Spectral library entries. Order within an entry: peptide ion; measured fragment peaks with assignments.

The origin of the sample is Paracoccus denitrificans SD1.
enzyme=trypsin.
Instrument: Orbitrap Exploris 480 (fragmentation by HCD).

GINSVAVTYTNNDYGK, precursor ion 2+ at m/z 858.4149
- "1245.575","999" y11
- "1075.468","725" y9
- "354.177","483" b4-H2O
- "1174.537","437" y10
- "974.421","349" y8
- "811.358","344" y7
- "372.188","338" b4
- "143.118","306" a2
- "171.113","268" b2
- "453.245","260" b5-H2O
- "285.156","248" b3
- "710.308","183" y6
- "339.203","173"
- "202.082","165" internal-NS
- "367.198","163" y3
- "184.072","150" internal-NS-H2O
- "283.140","144" internal-NSV-H2O
- "425.252","138"
- "443.263","137" a5
- "301.150","137" internal-NSV
- "204.134","137" y2
- "524.282","128" b6-H2O
- "426.235","124"
- "1344.641","121" y12
- "542.293","113" b6
- "596.267","107" y5
- "408.225","106"
- "209.092","102"
- "482.224","100" y4
- "471.257","94" b5
- "436.218","87"
- "358.172","87"
- "1431.675","86" y13
- "340.161","86"
- "327.167","83"
- "1228.554","80" y11-NH3
- "525.271","75" b6-NH3
- "1058.444","73" y9-NH3
- "445.168","70" internal-TNND
- "240.135","63"
Conf.: confident, 99%

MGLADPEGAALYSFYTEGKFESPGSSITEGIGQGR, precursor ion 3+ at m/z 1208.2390
- "1568.244","999" y30 2+
- "1258.641","534" y13
- "488.217","509" b5
- "302.153","503" b3
- "1046.168","332"
- "1345.666","297" y14
- "1455.202","249" y28 2+
- "1299.115","239" y24 2+
- "1621.789","210" y16
- "1279.519","205"
- "1355.654","189" y25 2+
- "1391.185","180" y26 2+
- "357.177","174" internal-GLAD
- "373.190","171" b4
- "1625.754","170" y31 2+
- "1217.583","167" y23 2+
- "417.223","164" y4
- "587.326","164" y6
- "817.413","162" y8
- "1474.714","155" y15
- "1427.203","150"
- "1100.528","133" y21 2+
- "1559.749","130" y30-NH3 2+
- "1427.671","128"
- "1560.188","123"
- "1045.839","114"
- "1570.218","113"
- "300.154","111" internal-LAD
- "842.364","105" b9
- "460.222","103" a5
- "375.132","96"
- "629.821","94" y13 2+
- "1017.512","94"
- "1174.060","89" y22 2+
- "1519.720","88" y29 2+
- "541.224","85"
- "1593.644","84"
- "1806.885","82" y18
- "1161.572","78" y12
- "470.198","76" b5-H2O
Conf.: confident, 99%

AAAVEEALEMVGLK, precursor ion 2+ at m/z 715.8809
- "214.119","999" b3
- "1118.576","743" y10
- "143.082","573" b2
- "989.534","423" y9
- "860.491","350" y8
- "143.118","295" internal-AV-CO
- "862.467","285"
- "285.192","282" a4
- "317.218","268" y3
- "789.454","253" y7
- "676.370","232" y6
- "169.097","185"
- "115.087","182" a2
- "547.327","177" y5
- "313.187","176" b4
- "229.118","168" internal-VE
- "1217.643","167" y11
- "171.113","165" internal-AV
- "416.286","160" y4
- "147.113","156" y1
- "185.129","140" internal-AL
- "1106.537","121"
- "246.181","117"
- "157.133","117" internal-AL-CO
- "618.356","105"
- "811.469","104"
- "617.292","101"
- "698.383","100"
- "1100.567","98" y10-H2O
- "680.372","97"
- "201.123","84" internal-VE-CO
- "1288.675","84" y12
- "517.299","83"
- "343.161","82"
- "129.102","72" y1-H2O
- "245.076","72"
- "120.081","70"
- "609.332","69" y11 2+
- "130.086","67" y1-NH3
- "361.209","67"
Conf.: confident, 99%

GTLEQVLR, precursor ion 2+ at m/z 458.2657
- "86.097","999" imm L/I
- "644.372","413" y5
- "515.330","295" y4
- "175.119","242" y1
- "265.118","205"
- "757.457","202" y6
- "72.081","191" imm V
- "131.082","167" a2
- "254.149","154" b3-H2O
- "159.077","137" b2
- "74.061","133" imm T
- "215.139","107" internal-TL
- "387.271","107" y3
- "136.076","104"
- "288.203","102" y2
- "293.113","94"
- "113.071","89"
- "243.134","88" internal-LE
- "70.066","87"
- "277.118","66"
- "129.102","63"
- "187.144","62" internal-TL-CO
- "86.061","58"
- "120.081","57"
- "226.155","56"
- "202.086","51"
- "101.071","50" imm Q
- "143.118","47"
- "141.066","46" b2-H2O
- "84.081","45"
- "127.087","43"
- "110.072","43"
- "626.359","43" y5-H2O
- "528.333","43"
- "175.090","41"
- "203.085","39"
- "104.053","39"
- "84.045","37" imm E-H2O
- "769.410","35"
- "542.289","34"
Conf.: confident, 99%